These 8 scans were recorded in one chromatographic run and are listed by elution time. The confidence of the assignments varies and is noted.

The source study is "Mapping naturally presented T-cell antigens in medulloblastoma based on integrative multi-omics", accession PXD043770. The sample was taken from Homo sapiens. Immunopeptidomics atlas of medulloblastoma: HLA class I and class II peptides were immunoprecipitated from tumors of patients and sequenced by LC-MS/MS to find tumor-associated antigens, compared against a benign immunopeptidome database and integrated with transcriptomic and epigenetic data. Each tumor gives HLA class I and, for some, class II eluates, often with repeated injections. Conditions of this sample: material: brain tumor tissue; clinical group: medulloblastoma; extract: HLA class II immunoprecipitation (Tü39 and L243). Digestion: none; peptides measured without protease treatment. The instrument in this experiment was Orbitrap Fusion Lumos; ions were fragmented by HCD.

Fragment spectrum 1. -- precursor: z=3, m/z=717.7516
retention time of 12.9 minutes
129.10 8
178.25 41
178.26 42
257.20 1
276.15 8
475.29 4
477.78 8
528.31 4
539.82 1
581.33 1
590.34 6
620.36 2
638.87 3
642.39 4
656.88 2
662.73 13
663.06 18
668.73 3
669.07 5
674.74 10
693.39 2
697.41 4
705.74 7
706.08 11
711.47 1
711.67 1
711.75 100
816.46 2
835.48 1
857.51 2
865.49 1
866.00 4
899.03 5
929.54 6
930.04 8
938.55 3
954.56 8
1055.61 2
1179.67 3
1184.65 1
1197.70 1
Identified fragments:
276.15 → y2
857.51 → y7
954.56 → y8
477.78 → y8++
1055.61 → y9
528.31 → y9++
1184.65 → y10
656.88 → y11++
899.03 → y15++
642.39 → y16+++
674.74 → y17+++
938.55 → b16++
693.39 → b6-H2O
475.29 → b8-H2O++
539.82 → b9-H2O++
1179.67 → b10-H2O
590.34 → b10-H2O++
638.87 → b11-H2O++
865.49 → b15-H2O++
929.54 → b16-H2O++
930.04 → b16-NH3++
711.75 → parent-H2O+++
257.20 → int. KK
Proposed sequence: EPKKEVKKETPPKEVKKE 90%

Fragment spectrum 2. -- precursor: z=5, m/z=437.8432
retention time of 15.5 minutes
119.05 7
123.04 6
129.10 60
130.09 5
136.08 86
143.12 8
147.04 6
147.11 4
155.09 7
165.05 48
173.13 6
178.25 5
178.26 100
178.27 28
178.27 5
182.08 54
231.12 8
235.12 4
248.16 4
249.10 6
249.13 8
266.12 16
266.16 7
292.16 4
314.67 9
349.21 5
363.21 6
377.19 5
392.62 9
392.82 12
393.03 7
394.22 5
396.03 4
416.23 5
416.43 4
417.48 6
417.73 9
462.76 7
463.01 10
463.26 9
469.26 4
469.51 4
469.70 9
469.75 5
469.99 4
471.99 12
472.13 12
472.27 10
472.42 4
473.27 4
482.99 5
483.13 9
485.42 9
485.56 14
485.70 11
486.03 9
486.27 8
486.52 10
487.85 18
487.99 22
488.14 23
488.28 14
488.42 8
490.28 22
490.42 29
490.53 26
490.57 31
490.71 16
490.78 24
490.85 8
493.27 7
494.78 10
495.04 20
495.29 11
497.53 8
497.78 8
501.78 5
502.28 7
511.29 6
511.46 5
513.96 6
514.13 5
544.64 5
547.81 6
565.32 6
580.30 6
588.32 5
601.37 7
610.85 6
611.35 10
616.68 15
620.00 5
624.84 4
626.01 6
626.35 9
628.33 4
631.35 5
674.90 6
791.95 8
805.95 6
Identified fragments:
182.08 → y1
266.16 → b2
394.22 → b3
628.33 → b5
314.67 → b5++
249.13 → b2-NH3
377.19 → b3-NH3
136.08 → imm(Y)
Proposed sequence: KHQPHKVTQYKKGKDSLY 60%; or anything else 40%

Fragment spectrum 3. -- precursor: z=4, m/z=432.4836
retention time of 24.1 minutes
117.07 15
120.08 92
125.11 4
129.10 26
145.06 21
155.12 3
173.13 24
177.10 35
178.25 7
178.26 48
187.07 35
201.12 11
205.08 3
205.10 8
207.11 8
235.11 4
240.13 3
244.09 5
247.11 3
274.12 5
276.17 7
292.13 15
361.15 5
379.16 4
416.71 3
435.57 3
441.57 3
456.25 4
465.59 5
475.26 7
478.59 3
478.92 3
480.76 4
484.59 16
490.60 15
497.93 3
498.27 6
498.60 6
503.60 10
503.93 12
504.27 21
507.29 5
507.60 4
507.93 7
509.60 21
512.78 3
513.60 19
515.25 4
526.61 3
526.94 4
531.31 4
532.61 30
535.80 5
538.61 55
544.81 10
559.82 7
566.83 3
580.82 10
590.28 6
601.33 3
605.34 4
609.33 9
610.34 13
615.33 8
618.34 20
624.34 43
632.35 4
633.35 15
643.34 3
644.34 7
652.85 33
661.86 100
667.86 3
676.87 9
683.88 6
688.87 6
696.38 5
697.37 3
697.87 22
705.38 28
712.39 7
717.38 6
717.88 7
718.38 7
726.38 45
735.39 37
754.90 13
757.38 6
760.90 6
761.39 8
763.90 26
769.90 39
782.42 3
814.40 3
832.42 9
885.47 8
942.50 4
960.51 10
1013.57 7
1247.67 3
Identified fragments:
205.08 → y2
590.28 → y6
718.38 → y7
832.42 → y8
416.71 → y8++
960.51 → y9
480.76 → y9++
544.81 → y10++
618.34 → y11++
661.86 → y12++
441.57 → y12+++
735.39 → y13++
490.60 → y13+++
763.90 → y14++
509.60 → y14+++
538.61 → y15+++
201.12 → b2
187.07 → y2-H2O
244.09 → y3-H2O
814.40 → y8-H2O
942.50 → y9-H2O
535.80 → y10-H2O++
609.33 → y11-H2O++
652.85 → y12-H2O++
726.38 → y13-H2O++
754.90 → y14-H2O++
173.13 → a2
117.07 → int. SG-CO
145.06 → int. SG
177.10 → int. GF-CO
205.10 → int. GF
207.11 → int. FS-CO
235.11 → int. FS
274.12 → int. SGF-H2O
276.17 → int. FK
292.13 → int. SGF
379.16 → int. SGFS
120.08 → imm(F)
Proposed sequence: LSGFSFKKNKKEAGEG 99%

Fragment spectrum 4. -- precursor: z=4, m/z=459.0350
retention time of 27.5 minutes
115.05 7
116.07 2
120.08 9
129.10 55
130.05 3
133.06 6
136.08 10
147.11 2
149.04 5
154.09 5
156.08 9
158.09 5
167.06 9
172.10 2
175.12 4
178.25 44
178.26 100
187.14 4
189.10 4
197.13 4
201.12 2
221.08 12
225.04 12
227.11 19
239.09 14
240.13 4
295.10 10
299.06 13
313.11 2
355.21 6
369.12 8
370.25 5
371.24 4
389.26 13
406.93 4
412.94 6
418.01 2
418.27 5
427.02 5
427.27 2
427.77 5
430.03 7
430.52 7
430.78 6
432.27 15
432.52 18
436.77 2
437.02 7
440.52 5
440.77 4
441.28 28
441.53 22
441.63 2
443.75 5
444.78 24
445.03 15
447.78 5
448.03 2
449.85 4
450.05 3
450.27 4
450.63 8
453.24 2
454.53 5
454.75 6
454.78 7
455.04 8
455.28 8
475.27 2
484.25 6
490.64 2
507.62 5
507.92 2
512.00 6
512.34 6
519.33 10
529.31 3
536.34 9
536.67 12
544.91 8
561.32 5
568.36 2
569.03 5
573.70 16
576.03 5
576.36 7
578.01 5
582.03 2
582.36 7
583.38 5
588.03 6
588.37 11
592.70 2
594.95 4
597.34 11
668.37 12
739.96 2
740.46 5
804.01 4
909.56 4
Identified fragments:
227.11 → y2
355.21 → y3
484.25 → y4
597.34 → y5
668.37 → y6
512.00 → y13+++
573.70 → y15+++
430.52 → y15++++
592.70 → y16+++
444.78 → y16++++
115.05 → b2
909.56 → b9
455.28 → b9++
519.33 → b10++
583.38 → b11++
389.26 → b11+++
412.94 → b12+++
450.63 → b13+++
739.96 → b14++
804.01 → b15++
536.34 → b15+++
582.03 → b16+++
454.53 → parent-H2O++++
454.78 → parent-NH3++++
430.78 → y15++++ iso1
445.03 → y16++++ iso1
455.04 → parent-NH3++++ iso1
512.34 → y13+++ iso1
536.67 → b15+++ iso1
Proposed sequence: GGGQKVRLLKKALEKHA 99%

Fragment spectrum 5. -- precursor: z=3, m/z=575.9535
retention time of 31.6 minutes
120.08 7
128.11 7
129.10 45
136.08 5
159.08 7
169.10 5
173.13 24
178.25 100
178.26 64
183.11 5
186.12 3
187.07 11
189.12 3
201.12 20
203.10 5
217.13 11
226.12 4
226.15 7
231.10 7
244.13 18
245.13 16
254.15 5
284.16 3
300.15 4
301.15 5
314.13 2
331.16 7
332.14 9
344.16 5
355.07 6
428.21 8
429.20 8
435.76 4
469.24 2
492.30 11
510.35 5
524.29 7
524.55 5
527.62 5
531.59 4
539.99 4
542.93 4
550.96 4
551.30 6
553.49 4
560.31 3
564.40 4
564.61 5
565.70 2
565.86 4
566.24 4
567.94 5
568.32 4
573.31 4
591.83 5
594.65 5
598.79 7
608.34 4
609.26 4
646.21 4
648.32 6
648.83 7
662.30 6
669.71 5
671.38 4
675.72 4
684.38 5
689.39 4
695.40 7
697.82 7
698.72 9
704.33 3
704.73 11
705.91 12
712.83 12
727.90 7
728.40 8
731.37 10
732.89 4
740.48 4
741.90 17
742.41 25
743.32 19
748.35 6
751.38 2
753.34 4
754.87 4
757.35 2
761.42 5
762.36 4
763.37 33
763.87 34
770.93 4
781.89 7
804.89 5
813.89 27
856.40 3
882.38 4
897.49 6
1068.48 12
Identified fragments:
469.24 → y4
753.34 → y6
882.38 → y7
1068.48 → y9
598.79 → y10++
648.32 → y11++
763.37 → y13++
813.89 → y14++
542.93 → y14+++
201.12 → b2
762.36 → b13++
226.12 → y4-H2O++
704.33 → y12-NH3++
731.37 → y13-CH4SO++
781.89 → y14-CH4SO++
804.89 → y14-H2O++
183.11 → b2-H2O
284.16 → b3-H2O
173.13 → a2
763.87 → y13++ iso1
Proposed sequence: VTTEVKSVEM(+15.99)HHEAL 99%

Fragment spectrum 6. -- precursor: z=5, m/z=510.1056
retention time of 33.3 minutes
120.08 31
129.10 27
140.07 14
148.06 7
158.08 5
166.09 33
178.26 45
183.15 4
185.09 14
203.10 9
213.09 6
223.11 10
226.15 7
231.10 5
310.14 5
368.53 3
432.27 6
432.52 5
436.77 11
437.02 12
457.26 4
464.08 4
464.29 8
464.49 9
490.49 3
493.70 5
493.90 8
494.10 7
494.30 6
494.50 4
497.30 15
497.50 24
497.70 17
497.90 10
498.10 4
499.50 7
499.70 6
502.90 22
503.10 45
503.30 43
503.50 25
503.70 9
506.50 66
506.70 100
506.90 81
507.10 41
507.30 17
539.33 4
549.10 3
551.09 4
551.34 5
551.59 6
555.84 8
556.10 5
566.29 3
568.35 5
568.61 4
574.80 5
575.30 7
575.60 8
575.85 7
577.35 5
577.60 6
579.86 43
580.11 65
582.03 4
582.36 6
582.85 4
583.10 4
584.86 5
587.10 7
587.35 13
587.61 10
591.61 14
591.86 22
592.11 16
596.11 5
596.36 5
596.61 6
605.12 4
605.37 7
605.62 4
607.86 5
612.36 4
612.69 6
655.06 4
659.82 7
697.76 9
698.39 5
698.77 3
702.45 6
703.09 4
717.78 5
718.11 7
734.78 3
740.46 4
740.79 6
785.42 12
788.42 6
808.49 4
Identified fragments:
166.09 → y1
223.11 → y2
310.14 → y3
698.39 → y6
785.42 → y7
457.26 → y8++
612.36 → y15+++
655.06 → y16+++
697.76 → y17+++
740.46 → y18+++
464.08 → y19^5
231.10 → b2
213.09 → b2-H2O
808.49 → b13-H2O++
203.10 → a2
506.50 → parent-H2O^5
506.70 → parent-NH3^5
432.27 → int. KRF
120.08 → imm(F)
464.29 → y19^5 iso1
464.49 → y19^5 iso2
506.90 → parent-NH3^5 iso1
507.10 → parent-NH3^5 iso2
507.30 → parent-NH3^5 iso3
612.69 → y15+++ iso1
740.79 → y18+++ iso1
Proposed sequence: ETPKKKKKRFSFKKSFKLSGF 99%

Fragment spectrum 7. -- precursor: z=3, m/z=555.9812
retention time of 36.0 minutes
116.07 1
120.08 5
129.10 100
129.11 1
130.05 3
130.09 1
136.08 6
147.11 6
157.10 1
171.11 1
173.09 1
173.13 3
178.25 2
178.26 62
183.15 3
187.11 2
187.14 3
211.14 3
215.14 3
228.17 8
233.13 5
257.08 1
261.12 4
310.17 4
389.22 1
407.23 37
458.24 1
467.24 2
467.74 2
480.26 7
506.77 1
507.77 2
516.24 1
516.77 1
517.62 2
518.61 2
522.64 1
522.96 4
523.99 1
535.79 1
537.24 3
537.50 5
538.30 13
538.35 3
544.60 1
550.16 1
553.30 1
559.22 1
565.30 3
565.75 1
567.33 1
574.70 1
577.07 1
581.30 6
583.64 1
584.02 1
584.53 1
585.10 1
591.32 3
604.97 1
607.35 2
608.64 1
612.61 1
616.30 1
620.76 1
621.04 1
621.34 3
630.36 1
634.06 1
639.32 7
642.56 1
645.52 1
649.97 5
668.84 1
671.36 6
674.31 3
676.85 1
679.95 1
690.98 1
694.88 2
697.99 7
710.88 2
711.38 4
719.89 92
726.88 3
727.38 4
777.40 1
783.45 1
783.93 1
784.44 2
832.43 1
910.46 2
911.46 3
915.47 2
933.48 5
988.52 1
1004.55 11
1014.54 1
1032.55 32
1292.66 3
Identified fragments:
147.11 → y1
310.17 → y2
407.23 → y3
607.35 → y5
671.36 → y11++
719.89 → y12++
480.26 → y12+++
783.93 → y13++
522.96 → y13+++
228.17 → b2
630.36 → b11++
129.10 → y1-H2O
130.09 → y1-NH3
389.22 → y3-H2O
710.88 → y12-H2O++
211.14 → b2-NH3
136.08 → imm(Y)
711.38 → y12-H2O++ iso1
784.44 → y13++ iso1
Proposed sequence: VKPTYRNSITVPYK 99%

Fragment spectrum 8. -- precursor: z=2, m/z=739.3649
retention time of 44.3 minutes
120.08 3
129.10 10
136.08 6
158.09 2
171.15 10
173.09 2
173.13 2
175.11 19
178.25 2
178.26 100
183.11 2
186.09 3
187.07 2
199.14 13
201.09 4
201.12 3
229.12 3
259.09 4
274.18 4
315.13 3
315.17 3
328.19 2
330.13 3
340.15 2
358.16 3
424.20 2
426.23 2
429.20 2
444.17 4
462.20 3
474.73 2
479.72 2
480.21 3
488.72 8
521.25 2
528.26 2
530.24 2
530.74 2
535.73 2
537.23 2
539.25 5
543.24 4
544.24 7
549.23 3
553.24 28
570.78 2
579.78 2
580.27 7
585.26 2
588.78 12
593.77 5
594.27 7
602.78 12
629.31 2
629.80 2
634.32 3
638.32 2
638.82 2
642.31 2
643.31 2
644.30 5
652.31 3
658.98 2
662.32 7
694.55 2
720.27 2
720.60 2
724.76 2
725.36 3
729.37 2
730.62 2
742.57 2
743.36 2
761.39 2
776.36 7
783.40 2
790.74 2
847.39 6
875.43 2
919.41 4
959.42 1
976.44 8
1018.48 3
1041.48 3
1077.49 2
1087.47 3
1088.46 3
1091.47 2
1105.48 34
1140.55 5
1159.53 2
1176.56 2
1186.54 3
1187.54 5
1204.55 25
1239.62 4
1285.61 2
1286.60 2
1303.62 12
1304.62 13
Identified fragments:
175.11 → y2
274.18 → y3
187.07 → b2
315.17 → b3
462.20 → b4
549.23 → b5
662.32 → b6
776.36 → b7
847.39 → b8
424.20 → b8++
976.44 → b9
488.72 → b9++
1105.48 → b10
553.24 → b10++
1204.55 → b11
602.78 → b11++
1303.62 → b12
652.31 → b12++
644.30 → b6-H2O
783.40 → b8-CH4SO
959.42 → b9-NH3
479.72 → b9-H2O++
480.21 → b9-NH3++
1041.48 → b10-CH4SO
1087.47 → b10-H2O
1088.46 → b10-NH3
544.24 → b10-H2O++
1140.55 → b11-CH4SO
1186.54 → b11-H2O
593.77 → b11-H2O++
594.27 → b11-NH3++
1239.62 → b12-CH4SO
1285.61 → b12-H2O
1286.60 → b12-NH3
643.31 → b12-H2O++
634.32 → a6
1077.49 → a10
1176.56 → a11
158.09 → int. NA-CO
171.15 → int. VV-CO
173.09 → int. AE-CO
173.13 → int. SI-CO
183.11 → int. SI-H2O
186.09 → int. NA
199.14 → int. VV
201.09 → int. AE
201.12 → int. SI
229.12 → int. EV
259.09 → int. EE
315.13 → int. NAE
328.19 → int. EVV
330.13 → int. AEE
340.15 → int. EEV-H2O
358.16 → int. EEV
429.20 → int. AEEV
444.17 → int. NAEE
1187.54 → b11-H2O iso1
1304.62 → b12 iso1
Proposed sequence: GEKM(+15.99)SINAEEVVVG 99%